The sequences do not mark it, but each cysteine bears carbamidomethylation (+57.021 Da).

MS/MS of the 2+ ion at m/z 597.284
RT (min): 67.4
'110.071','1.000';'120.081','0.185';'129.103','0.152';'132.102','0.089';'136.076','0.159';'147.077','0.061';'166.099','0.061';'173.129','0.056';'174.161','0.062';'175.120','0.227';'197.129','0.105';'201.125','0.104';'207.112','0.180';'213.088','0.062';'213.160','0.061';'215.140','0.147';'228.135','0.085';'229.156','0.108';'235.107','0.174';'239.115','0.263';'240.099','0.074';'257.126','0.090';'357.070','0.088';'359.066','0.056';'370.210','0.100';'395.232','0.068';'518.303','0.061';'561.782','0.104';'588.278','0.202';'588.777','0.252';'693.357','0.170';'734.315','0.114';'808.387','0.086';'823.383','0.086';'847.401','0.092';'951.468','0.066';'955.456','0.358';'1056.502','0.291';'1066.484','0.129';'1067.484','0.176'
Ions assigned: 175.120 is y1 +R, 693.357 is y5, 808.387 is y6 +D, 955.456 is y7 +F, 1056.502 is y8 +T, 239.115 is b2 +HT, 588.278 is precursor-H2O^2, 588.777 is precursor-NH3^2, 110.071 is imm. H, 120.081 is imm. F
Peptide call: HTFDEFLER
Estimated confidence: 0.99
Modifications: none | Molecular formula: C54H76N14O17 | Theoretical neutral mass: 1192.5513 Da | Matched intensity: 51% | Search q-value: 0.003 | Protein: Unconventional myosin-VIIb isoform X1 (myo7ba, A0AB32TRG3) | Residues: 690-698 | Organism: Danio rerio

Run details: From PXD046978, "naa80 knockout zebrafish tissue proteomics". Derived from Danio rerio. The sample: material: gut; genotype: wild type. Digestion: trypsin. Acquisition: HCD on Orbitrap Exploris 480.